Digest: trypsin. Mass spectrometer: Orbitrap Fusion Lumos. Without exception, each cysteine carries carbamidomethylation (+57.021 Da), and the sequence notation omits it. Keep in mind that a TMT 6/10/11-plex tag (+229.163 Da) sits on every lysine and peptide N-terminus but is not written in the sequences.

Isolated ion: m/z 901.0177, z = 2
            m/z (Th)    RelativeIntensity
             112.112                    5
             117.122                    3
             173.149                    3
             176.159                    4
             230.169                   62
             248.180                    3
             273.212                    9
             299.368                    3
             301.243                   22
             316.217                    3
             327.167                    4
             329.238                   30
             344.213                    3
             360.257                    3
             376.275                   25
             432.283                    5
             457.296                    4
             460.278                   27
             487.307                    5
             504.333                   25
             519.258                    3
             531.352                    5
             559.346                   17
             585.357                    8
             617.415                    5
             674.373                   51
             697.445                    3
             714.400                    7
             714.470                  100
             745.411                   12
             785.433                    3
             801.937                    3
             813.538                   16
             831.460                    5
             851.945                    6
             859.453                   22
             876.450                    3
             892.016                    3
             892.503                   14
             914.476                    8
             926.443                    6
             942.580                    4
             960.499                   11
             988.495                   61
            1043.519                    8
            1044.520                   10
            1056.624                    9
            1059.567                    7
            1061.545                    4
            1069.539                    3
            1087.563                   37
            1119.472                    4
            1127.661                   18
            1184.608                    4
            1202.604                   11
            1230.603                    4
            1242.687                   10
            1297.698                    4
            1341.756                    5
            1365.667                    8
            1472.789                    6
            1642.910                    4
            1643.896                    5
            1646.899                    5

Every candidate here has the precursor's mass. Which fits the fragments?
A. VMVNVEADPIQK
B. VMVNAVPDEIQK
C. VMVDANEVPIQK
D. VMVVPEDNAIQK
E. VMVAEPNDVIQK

Option C.

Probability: 0.99
Interpreted peaks: whole tag (230.169), a1 (301.243), b1 (329.238), y1 (376.275), a2 (432.283), b2 (460.278), y2-NH3 (487.307), y2 (504.333), a3 (531.352), b3 (559.346), y3 (617.415), b4 (674.373), y4-NH3 (697.445), y4 (714.470), b5 (745.411), y5 (813.538), a6 (831.460), b6 (859.453), parent-H2O(2+) (892.016), parent-NH3(2+) (892.503), y6 (942.580), a7 (960.499), b7 (988.495), y7 (1056.624), a8 (1059.567), b8 (1087.563), y8 (1127.661), b9 (1184.608), y9 (1242.687), b10 (1297.698), y10 (1341.756), y11 (1472.789)